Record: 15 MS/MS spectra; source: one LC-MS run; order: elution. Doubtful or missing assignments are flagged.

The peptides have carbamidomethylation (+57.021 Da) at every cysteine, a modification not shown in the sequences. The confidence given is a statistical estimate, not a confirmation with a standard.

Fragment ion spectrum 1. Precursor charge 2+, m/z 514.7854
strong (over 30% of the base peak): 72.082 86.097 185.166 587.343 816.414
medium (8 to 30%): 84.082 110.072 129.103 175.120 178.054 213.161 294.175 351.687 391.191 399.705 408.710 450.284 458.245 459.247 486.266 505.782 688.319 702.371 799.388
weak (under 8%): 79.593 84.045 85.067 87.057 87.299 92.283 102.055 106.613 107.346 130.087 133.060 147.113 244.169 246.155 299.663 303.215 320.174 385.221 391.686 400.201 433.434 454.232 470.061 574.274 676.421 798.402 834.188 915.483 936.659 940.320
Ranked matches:
1. LVNN[Deamidated]HFRK (secure, 99%)
Elemental formula: C46H73N15O12
Protein's organism: Gibberella zeae
Neutral mass: 1027.556 Da
Annotation:
72.08  immonium V
84.08  immonium K-17
86.10  immonium L/I
87.06  immonium N
110.07  immonium H
129.10  y1-18
130.09  y1-17
147.11  y1
185.17  a2
213.16  b2
294.18  y4^2
303.22  y2
351.69  y5^2
400.20  y6-17^2
408.71  y6^2
450.28  y3
458.25  y7^2
505.78  precursor-18^2
587.34  y4
702.37  y5
799.39  y6-17
816.41  y6
915.48  y7

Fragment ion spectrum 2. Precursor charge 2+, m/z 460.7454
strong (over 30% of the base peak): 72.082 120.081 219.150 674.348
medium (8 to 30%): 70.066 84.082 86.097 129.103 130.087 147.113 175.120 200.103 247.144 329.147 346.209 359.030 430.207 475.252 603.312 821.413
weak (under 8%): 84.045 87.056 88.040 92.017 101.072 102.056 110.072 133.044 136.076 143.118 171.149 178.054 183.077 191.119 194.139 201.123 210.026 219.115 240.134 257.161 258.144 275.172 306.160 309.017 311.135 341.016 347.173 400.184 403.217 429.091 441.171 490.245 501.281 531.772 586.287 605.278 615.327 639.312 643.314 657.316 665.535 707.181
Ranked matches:
1. VFAQEAQK (secure, 99%)
Elemental formula: C41H65N11O13
Neutral mass: 919.476 Da
Annotation:
72.08  immonium V
84.05  immonium E-18
84.08  immonium K-17
101.07  immonium Q
102.06  immonium E
120.08  immonium F
129.10  y1-18
130.09  y1-17
147.11  y1
191.12  int(FA-28)
200.10  int(AQ)
219.12  int(FA)
219.15  a2
247.14  b2
257.16  y2-18
258.14  y2-17
275.17  y2
311.14  int(AQE-18)
329.15  int(AQE)
346.21  y3
347.17  int(FAQ)
400.18  int(AQEA)
475.25  y4
586.29  y5-17
603.31  y5
657.32  y6-17
674.35  y6
821.41  y7

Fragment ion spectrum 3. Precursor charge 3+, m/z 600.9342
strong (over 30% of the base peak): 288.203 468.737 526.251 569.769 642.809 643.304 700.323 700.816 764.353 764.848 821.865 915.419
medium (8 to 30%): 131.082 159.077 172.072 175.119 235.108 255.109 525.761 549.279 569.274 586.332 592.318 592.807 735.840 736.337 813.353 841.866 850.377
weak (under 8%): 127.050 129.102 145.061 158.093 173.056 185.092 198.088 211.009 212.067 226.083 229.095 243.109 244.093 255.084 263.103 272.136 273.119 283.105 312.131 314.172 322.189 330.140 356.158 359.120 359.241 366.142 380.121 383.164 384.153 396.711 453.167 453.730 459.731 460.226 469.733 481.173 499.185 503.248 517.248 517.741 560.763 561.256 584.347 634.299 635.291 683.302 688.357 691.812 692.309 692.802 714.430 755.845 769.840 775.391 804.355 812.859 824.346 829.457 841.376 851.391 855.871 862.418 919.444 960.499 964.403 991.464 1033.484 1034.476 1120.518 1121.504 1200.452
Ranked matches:
1. TGNGADFSN[Deamidated]GSSRPYNR (probable, 95%)
Elemental formula: C73H109N25O29
Neutral mass: 1799.781 Da
Annotation:
127.05  int(GS-18)
131.08  a2
145.06  int(GS)
158.09  y1-17
159.08  b2
172.07  int(GN)
173.06  int(N[Deamidated]G)
175.12  y1
229.10  int(GNG)
235.11  int(FS)
243.11  int(NGA)
244.09  int(GAD)
255.11  b3-18
263.10  int(DF)
272.14  y2-17
273.12  b3
312.13  b4-18
330.14  b4
383.16  b5-18
384.15  b5-17
396.71  y6^2
459.73  y8-18^2
460.23  y8-17^2
468.74  y8^2
499.19  b6-17
517.25  y9-18^2
517.74  y9-17^2
526.25  y9^2
549.28  y4
560.76  y10-18^2
561.26  y10-17^2
569.77  y10^2
634.30  y11-18^2
643.30  y11^2
688.36  y5-17
691.81  y12-18^2
692.31  y12-17^2
700.82  y12^2
736.34  y13^2
755.85  y14-18^2
764.85  y14^2
775.39  y6-17
812.86  y15-18^2
813.35  y15-17^2
821.87  y15^2
841.38  y16-18^2
841.87  y16-17^2
850.38  y16^2
862.42  y7-17
919.44  y8-17
1033.48  y9-18
1034.48  y9-17
1120.52  y10-18
1121.50  y10-17

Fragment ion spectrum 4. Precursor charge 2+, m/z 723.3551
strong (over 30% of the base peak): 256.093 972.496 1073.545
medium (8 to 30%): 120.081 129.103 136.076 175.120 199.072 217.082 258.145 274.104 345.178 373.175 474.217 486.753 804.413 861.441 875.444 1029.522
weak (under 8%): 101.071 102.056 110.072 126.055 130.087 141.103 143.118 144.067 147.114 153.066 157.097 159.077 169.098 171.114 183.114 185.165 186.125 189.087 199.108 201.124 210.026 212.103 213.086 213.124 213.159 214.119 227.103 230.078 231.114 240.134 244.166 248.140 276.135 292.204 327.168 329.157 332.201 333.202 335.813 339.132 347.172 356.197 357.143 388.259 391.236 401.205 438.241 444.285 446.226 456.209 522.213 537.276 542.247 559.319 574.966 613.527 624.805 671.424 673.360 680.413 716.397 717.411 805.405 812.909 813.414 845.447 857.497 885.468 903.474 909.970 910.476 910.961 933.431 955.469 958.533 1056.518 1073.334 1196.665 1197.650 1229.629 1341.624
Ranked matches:
1. DTGVTPAMNQIE[Methyl]R (probable, 85%)
2. another sequence or form (outside chance, 15%)
Elemental formula: C59H100N18O22S
Protein's organism: Gibberella zeae
Neutral mass: 1444.696 Da
Annotation:
101.07  immonium Q
129.10  int(GV-28)
141.10  int(PA-28)
157.10  int(GV)
159.08  int(TG)
169.10  int(PA)
171.11  int(TP-28)
175.12  y1
183.11  int(VT-18)
189.09  a2
199.07  b2-18
199.11  int(TP)
201.12  int(VT)
217.08  b2
240.13  int(TGV-18)
256.09  b3-18
258.15  int(TGV)
274.10  b3
345.18  a4
356.20  int(NQI)
373.18  b4
446.23  a5
456.21  b5-18
474.22  b5
486.75  y8^2
537.28  y9^2
559.32  y4
673.36  y5
804.41  y6
875.44  y7
955.47  y8-17
972.50  y8
1056.52  y9-17
1073.55  y9
1229.63  y11

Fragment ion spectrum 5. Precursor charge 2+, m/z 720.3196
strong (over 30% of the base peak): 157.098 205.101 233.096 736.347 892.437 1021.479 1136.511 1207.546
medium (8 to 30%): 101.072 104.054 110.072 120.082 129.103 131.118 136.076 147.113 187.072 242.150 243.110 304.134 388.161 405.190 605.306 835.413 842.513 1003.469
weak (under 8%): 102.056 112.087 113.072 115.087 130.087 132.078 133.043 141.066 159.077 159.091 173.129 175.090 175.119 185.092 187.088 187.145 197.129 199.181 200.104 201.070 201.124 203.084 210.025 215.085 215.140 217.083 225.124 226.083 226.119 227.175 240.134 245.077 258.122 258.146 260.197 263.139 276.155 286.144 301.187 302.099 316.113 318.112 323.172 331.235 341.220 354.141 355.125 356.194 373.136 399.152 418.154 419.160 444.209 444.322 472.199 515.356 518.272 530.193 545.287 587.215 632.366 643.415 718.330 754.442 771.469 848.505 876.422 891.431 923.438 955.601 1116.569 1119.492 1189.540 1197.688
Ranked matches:
1. TMADEGVMS[Formyl]LW[Oxidation]R (probable, 85%)
2. another sequence or form (outside chance, 15%)
Elemental formula: C60H94N16O21S2
Protein's organism: Gibberella zeae
Neutral mass: 1438.625 Da
Annotation:
102.06  immonium E
104.05  immonium M
112.09  immonium R-17
129.10  int(GV-28)
157.10  int(GV)
159.08  int(AD-28)
159.09  immonium W
175.09  int(MA-28)
175.12  y1
187.07  int(AD)
203.08  int(MA)
205.10  a2
215.09  b2-18
217.08  int(DE-28)
233.10  b2
245.08  int(DE)
302.10  int(DEG)
304.13  b3
316.11  int(ADE)
318.11  int(MAD)
373.14  int(ADEG)
419.16  b4
530.19  b5-18
587.22  b6-18
605.31  y4
718.33  y5-18
736.35  y5
835.41  y6
892.44  y7
1003.47  y8-18
1021.48  y8
1136.51  y9
1189.54  y10-18
1207.55  y10

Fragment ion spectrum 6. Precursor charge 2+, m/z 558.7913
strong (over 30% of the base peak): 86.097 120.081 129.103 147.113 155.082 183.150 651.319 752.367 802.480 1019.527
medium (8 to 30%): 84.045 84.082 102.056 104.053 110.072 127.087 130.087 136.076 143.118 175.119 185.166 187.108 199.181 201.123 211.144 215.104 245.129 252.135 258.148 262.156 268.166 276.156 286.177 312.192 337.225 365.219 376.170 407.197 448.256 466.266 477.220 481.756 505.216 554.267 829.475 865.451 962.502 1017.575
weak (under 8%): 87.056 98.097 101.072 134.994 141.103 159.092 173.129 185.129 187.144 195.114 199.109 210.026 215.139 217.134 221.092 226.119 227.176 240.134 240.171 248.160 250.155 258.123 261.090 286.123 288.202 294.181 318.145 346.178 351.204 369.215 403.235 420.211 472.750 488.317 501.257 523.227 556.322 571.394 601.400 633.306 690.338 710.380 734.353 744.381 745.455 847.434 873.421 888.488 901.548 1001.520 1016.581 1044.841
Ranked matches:
1. PGPLTPFMEK (secure, 99%)
Elemental formula: C52H81N11O14S
Protein's organism: Gibberella zeae
Neutral mass: 1115.568 Da
Annotation:
84.05  immonium E-18
84.08  immonium K-17
86.10  immonium L/I
102.06  immonium E
104.05  immonium M
120.08  immonium F
127.09  a2
129.10  y1-18
130.09  y1-17
147.11  y1
155.08  b2
183.15  int(PL-28)
187.14  int(LT-28)
199.11  int(TP)
211.14  int(PL)
215.14  int(LT)
217.13  int(PF-28)
245.13  int(PF)
252.14  b3
258.15  y2-18
261.09  int(ME)
268.17  int(GPL)
276.16  y2
294.18  int(PLT-18)
312.19  int(PLT)
337.23  a4
346.18  int(TPF)
365.22  b4
369.22  int(GPLT)
376.17  int(PFM)
407.20  y3
448.26  b5-18
466.27  b5
472.75  y8-18^2
477.22  int(TPFM)
481.76  y8^2
501.26  y9-18^2
505.22  int(PFME)
554.27  y4
633.31  y5-18
651.32  y5
734.35  y6-18
752.37  y6
847.43  y7-18
865.45  y7
962.50  y8
1001.52  y9-18
1019.53  y9

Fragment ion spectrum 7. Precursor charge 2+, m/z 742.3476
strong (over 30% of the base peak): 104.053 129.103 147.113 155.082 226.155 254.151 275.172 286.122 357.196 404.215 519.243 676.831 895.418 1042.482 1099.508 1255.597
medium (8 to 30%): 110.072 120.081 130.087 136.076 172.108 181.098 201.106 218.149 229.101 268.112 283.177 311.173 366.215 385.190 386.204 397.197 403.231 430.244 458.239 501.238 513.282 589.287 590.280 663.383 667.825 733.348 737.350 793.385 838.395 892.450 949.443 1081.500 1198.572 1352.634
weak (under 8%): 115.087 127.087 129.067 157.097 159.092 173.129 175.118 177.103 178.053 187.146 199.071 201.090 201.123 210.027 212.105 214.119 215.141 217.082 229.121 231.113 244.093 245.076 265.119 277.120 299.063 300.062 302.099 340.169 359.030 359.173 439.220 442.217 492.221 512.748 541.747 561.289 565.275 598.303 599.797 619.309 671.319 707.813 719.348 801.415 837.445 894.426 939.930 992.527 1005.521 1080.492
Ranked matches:
1. MPGVGFGTFAN[Deamidated]EGAK (secure, 99%)
Elemental formula: C66H98N16O21S
Protein's organism: Gibberella zeae
Neutral mass: 1482.681 Da
Annotation:
104.05  immonium M
120.08  immonium F
127.09  int(PG-28)
129.07  int(GA)
129.10  y1-18
130.09  y1-17
147.11  y1
155.08  int(PG)
157.10  int(GV)
201.11  a2
201.12  y2-17
214.12  int(GVG)
217.08  int(N[Deamidated]E-28)
218.15  y2
229.10  b2
245.08  int(N[Deamidated]E)
254.15  int(PGV)
268.11  b3-18
275.17  y3
286.12  b3
302.10  int(N[Deamidated]EG)
311.17  int(PGVG)
357.20  a4
385.19  b4
386.20  y4-18
404.22  y4
442.22  b5
458.24  int(PGVGF)
501.24  y5-18
512.75  y10-18^2
519.24  y5
541.75  y11-17^2
561.29  a6
589.29  b6
590.28  y6
599.80  y12^2
667.83  y14-18^2
676.83  y14^2
719.35  y7-18
733.35  precursor-18^2
737.35  y7
838.40  y8
894.43  b9
895.42  y9
1042.48  y10
1080.49  b11
1081.50  y11-18
1099.51  y11
1198.57  y12
1255.60  y13
1352.63  y14

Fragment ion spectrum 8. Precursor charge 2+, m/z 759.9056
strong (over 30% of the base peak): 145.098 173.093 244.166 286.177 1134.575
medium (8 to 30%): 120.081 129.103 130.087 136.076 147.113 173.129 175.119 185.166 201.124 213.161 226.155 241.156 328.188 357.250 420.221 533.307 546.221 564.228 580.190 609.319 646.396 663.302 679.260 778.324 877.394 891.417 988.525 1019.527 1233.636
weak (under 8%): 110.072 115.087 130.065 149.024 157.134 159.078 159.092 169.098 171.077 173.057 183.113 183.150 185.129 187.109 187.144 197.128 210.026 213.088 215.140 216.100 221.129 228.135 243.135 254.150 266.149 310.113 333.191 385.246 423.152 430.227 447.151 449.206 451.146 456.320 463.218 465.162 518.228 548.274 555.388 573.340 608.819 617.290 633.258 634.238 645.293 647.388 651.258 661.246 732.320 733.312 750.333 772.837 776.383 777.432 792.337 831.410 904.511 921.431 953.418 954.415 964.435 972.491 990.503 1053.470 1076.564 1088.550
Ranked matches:
1. TALVDS[Formyl]GYEVVIPK (probable, 90%)
Elemental formula: C69H111N15O23
Neutral mass: 1517.797 Da
Annotation:
129.10  y1-18
130.09  y1-17
136.08  immonium Y
145.10  a2
147.11  y1
157.13  int(AL-28)
173.06  int(S[Formyl]G)
173.09  b2
185.13  int(AL)
185.17  int(LV-28)
213.16  int(LV)
226.16  y2-18
244.17  y2
286.18  b3
328.19  int(LVD)
357.25  y3
385.25  b4
449.21  int(GYEV)
451.15  int(DS[Formyl]GY)
456.32  y4
465.16  int(S[Formyl]GYE)
555.39  y5
904.51  y8
964.44  b9
1134.58  y10
1233.64  y11

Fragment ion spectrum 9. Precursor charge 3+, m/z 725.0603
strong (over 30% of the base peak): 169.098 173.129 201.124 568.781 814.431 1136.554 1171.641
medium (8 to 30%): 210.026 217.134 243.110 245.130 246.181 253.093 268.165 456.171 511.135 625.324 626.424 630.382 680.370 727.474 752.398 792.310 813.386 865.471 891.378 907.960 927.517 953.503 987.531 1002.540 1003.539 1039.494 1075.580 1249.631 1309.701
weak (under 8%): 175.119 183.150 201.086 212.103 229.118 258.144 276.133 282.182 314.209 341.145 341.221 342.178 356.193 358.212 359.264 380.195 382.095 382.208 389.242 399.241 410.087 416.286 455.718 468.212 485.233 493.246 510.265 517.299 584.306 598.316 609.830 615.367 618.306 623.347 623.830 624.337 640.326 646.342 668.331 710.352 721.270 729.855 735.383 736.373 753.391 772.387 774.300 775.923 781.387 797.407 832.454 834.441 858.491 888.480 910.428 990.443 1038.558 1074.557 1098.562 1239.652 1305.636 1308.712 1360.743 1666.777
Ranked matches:
1. PAVNQIEIHPFLPNEDLVK (secure, 99%)
Elemental formula: C100H157N25O29
Neutral mass: 2172.159 Da
Annotation:
169.10  b2
246.18  y2
268.17  b3
341.15  int(PNE)
342.18  int(VNQ)
356.19  int(NQI)
358.21  int(PFL)
359.26  y3
380.20  int(EIH)
382.21  b4
456.17  int(PNED)
485.23  int(NQIE)
493.25  b5-17
510.27  b5
623.35  b6
623.83  b11^2
646.34  y11-17^2
680.37  b12^2
752.40  b7
775.92  y13^2
797.41  y7-17
814.43  y7
832.45  y14^2
865.47  b8
907.96  b16^2
927.52  y8
953.50  y16^2
1002.54  b9
1038.56  y18^2
1171.64  y10
1308.71  y11

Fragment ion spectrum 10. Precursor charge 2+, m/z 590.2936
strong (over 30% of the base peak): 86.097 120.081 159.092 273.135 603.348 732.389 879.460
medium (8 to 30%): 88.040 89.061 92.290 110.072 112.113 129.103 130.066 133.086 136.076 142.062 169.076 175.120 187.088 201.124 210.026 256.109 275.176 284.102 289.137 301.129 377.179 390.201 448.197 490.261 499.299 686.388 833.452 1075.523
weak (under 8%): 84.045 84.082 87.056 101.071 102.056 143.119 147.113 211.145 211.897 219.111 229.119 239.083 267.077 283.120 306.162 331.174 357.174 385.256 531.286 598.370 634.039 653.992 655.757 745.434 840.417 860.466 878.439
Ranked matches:
1. NWFELISS[Formyl]R (uncertain, 45%)
2. NWFELIS[Formyl]SR (uncertain, 45%)
The doubt is over which residue is modified.
Protein's organism: Gibberella zeae
Neutral mass: 1178.573 Da
Annotation for the first candidate:
84.05  immonium E-18
86.10  immonium L/I
87.06  a1
102.06  immonium E
120.08  immonium F
159.09  immonium W
175.12  y1
201.12  int(IS)
273.14  a2
283.12  b2-18
284.10  b2-17
301.13  b2
377.18  y3
390.20  int(FEL)
448.20  b3
490.26  y4
603.35  y5
732.39  y6
879.46  y7

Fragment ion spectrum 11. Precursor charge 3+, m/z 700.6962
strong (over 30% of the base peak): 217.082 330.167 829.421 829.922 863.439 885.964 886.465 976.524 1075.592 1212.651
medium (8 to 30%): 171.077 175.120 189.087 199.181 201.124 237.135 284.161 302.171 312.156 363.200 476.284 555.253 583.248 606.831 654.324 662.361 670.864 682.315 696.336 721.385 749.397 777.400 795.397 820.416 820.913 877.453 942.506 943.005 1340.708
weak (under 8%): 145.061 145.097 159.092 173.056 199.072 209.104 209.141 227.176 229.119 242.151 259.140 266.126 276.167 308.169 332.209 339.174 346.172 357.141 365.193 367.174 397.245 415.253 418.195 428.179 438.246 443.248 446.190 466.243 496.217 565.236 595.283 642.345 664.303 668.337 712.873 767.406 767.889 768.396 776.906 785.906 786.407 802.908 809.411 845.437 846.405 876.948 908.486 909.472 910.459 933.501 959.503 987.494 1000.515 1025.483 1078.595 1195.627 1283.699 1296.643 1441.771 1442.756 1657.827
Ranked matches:
1. TDLLSETGAHVLNSWLSTR (secure, 99%)
Elemental formula: C91H146N26O31
Protein's organism: Gibberella zeae
Neutral mass: 2099.067 Da
Annotation:
159.09  immonium W
175.12  y1
189.09  a2
199.07  b2-18
199.18  int(LL-28)
201.12  int(LS)
209.10  int(AH)
209.14  int(HV-28)
217.08  b2
227.18  int(LL)
229.12  int(DL)
237.14  int(HV)
259.14  y2-17
266.13  int(GAH)
276.17  y2
302.17  a3
312.16  b3-18
330.17  b3
346.17  y3-17
363.20  y3
365.19  int(GAHV)
367.17  int(TGAH)
415.25  a4
443.25  b4
476.28  y4
606.83  y10^2
642.35  y11^2
662.36  y5
670.86  y12^2
712.87  y13-17^2
721.39  y13^2
749.40  y6
776.91  y14-18^2
777.40  y14-17^2
785.91  y14^2
786.41  y14^2+i
820.42  y15-18^2
820.91  y15-17^2
829.42  y15^2
829.92  y15^2+i
845.44  y7-18
846.41  y7-17
863.44  y7
876.95  y16-18^2
877.45  y16-17^2
885.96  y16^2
886.47  y16^2+i
933.50  y17-18^2
942.51  y17^2
943.01  y17^2+i
959.50  y8-17
976.52  y8
1025.48  b10
1075.59  y9
1195.63  y10-17
1212.65  y10
1283.70  y11
1340.71  y12
1441.77  y13
1657.83  y15

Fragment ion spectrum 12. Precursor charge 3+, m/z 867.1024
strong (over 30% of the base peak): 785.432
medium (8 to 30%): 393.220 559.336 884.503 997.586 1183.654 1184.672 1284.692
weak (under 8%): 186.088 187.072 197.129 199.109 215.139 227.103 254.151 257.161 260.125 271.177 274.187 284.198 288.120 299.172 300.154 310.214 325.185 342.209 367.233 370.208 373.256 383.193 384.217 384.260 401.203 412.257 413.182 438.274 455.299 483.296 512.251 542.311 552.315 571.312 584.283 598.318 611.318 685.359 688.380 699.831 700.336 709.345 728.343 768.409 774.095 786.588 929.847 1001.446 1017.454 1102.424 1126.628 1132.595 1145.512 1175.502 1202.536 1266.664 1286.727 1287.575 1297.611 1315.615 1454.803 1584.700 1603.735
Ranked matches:
1. GAGLLADSSNN[Deamidated]GSGLTGELVPEWVVR (probable, 85%)
2. GAGLLADSSN[Deamidated]NGSGLTGELVPEWVVR (outside chance, 10%)
The doubt is over which residue is modified.
Elemental formula: C112H179N31O40
Protein's organism: Gibberella zeae
Neutral mass: 2598.285 Da
Annotation for the first candidate:
186.09  b3
187.07  int(AD)
197.13  int(VP)
199.11  int(PE-28)
215.14  int(LT)
227.10  int(PE)
257.16  y2-17
271.18  a4
274.19  y2
284.20  int(GLL)
288.12  int(TGE)
299.17  b4
300.15  int(LAD)
310.21  int(LVP)
373.26  y3
384.22  y6-18^2
384.26  a5
393.22  y6^2
401.20  int(LTGE)
412.26  b5
413.18  int(PEW)
455.30  a6
483.30  b6
512.25  int(VPEW)
542.31  y4-17
559.34  y4
598.32  b7
611.32  int(PEWVV)
685.36  b8
688.38  y5
768.41  y6-17
785.43  y6
884.50  y7
997.59  y8
1001.45  b11
1126.63  y9
1145.51  b13
1183.65  y10
1202.54  b14
1284.69  y11
1297.61  b15-18
1315.62  b15
1454.80  y13

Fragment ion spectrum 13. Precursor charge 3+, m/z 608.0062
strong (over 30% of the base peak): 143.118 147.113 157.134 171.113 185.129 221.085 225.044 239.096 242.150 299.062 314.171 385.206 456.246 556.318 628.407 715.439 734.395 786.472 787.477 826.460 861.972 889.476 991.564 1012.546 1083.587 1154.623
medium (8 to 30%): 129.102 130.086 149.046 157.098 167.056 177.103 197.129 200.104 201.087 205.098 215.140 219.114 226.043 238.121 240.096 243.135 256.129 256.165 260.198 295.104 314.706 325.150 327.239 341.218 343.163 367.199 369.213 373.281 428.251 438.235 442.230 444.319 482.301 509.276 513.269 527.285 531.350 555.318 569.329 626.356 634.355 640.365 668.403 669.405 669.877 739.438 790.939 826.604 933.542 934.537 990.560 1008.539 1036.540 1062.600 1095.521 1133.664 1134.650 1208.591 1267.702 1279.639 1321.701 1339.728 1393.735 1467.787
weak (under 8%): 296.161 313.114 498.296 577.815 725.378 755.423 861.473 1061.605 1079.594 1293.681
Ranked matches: unidentified
Neutral mass: 1820.997 Da

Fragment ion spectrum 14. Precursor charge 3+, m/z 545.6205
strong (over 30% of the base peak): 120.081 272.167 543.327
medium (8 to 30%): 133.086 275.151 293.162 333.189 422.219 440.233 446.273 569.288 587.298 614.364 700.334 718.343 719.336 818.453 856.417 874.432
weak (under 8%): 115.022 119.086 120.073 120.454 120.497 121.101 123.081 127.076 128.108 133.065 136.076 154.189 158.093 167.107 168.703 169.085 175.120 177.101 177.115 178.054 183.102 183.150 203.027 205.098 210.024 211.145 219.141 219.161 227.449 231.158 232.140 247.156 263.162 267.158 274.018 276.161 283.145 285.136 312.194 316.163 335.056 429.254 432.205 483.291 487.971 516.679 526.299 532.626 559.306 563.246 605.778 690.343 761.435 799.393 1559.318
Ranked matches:
1. [Acetyl]-LHFFMVGFAPLTGR (probable, 90%)
Elemental formula: C79H115N19O17S
Neutral mass: 1633.840 Da
Annotation:
120.08  immonium F
128.11  a1
158.09  y1-17
175.12  y1
177.10  int(GF-28)
183.15  int(PL-28)
205.10  int(GF)
211.15  int(PL)
232.14  y2
263.16  y5-18^2
272.17  y5^2
275.15  b2-18
285.14  int(HF)
293.16  b2
312.19  int(PLT)
316.16  y3-17
333.19  y3
422.22  b3-18
429.25  int(FAPL)
432.21  int(HFF)
440.23  b3
446.27  y4
526.30  y5-17
543.33  y5
559.31  a4
563.25  int(HFFM)
569.29  b4-18
587.30  b4
614.36  y6
690.34  a5
700.33  b5-18
718.34  b5
761.44  y7
799.39  b6-18
818.45  y8
856.42  b7-18
874.43  b7

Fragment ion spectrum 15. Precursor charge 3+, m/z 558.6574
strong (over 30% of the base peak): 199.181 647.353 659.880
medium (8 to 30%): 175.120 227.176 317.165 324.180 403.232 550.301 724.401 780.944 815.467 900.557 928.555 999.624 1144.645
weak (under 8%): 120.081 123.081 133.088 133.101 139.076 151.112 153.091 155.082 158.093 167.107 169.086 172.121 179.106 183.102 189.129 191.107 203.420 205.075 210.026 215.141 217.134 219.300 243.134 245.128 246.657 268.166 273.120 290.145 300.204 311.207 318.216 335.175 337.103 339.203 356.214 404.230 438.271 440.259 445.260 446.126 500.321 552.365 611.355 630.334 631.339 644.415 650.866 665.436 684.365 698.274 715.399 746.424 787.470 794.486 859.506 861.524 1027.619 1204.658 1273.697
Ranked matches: none found
Neutral mass: 1672.950 Da

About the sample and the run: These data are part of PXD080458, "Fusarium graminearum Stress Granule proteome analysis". Sample origin: Fusarium graminearum. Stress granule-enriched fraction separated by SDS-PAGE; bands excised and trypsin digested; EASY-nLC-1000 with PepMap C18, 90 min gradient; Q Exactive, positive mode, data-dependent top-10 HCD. Recorded for this sample: extract: stress granule-enriched fraction. The peptides come from proteins digested with trypsin. MS instrument: Q Exactive.